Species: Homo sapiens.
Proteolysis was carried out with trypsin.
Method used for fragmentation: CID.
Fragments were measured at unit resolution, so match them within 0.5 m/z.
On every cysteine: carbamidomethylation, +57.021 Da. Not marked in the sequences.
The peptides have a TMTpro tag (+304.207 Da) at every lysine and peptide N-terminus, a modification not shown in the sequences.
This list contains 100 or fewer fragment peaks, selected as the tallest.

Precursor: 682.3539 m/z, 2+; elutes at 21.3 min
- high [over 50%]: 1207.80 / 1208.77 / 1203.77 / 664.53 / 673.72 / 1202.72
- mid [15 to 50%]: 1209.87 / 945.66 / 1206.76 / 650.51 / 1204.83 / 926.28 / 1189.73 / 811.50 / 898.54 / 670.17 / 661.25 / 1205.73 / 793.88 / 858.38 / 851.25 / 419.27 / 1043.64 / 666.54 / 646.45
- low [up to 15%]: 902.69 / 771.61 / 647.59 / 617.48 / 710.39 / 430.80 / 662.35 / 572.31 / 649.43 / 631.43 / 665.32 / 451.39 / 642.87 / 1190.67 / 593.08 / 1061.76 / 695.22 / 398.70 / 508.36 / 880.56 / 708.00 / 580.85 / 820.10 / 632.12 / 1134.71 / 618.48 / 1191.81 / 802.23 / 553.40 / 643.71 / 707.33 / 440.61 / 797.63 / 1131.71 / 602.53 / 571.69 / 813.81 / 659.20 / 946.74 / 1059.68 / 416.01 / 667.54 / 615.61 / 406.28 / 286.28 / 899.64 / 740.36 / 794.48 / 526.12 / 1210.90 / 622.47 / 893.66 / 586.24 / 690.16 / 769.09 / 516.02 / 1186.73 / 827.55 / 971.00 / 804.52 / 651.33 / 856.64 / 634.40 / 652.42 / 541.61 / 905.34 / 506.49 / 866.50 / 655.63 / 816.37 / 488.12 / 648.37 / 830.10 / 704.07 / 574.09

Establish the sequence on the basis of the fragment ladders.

Given a precursor m/z of 682.3539 and a charge of 2+, the neutral mass equals 1362.693 Da.

y series, C-terminal residue first, counted from water plus a proton (19.018):
y(n) 553.40: +534.38 = a gap (residues unknown)
y(n) 771.61: +218.21 = tentatively A + F, or A + M(+15.99), or M + S, order unknown
y(n) 858.38: +86.77 = S
y(n) 945.66: +87.28 = S
Beyond the last y ion, up to the whole peptide (MH+): 418.04 = N with the terminal +304.21

b ladder (N-terminus first), start = proton (1.007):
b1 419.27: +418.26 = N with the terminal +304.21
b2 506.49: +87.22 = S
b4 664.53: +158.04 = tentatively A + S, or G + T, order unknown
b5 811.50: +146.97 = F
b6 898.54: +87.04 = S
b7 1061.76: +163.22 = Y
b8 1189.73: +127.97 = Q
Spacing between the final b ion and MH+ minus water: 155.96 = R

From b 664.53, y 771.61 and the neutral mass: 71.43 = A

Answer: the peptide is NSSAFSYQR, with calculated mass 1362.685 Da.

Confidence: near certain
Explained peaks: [(286.28, "y2-NH3"), (419.27, "b1"), (506.49, "b2"), (553.40, "y4"), (646.45, "b4-H2O"), (664.53, "b4"), (673.72, "precursor-H2O²⁺"), (771.61, "y6"), (794.48, "b5-NH3"), (811.50, "b5"), (858.38, "y7"), (880.56, "b6-H2O"), (898.54, "b6"), (899.64, "b6 iso1"), (945.66, "y8"), (946.74, "y8 iso1"), (1043.64, "b7-H2O"), (1061.76, "b7"), (1189.73, "b8"), (1190.67, "b8 iso1")]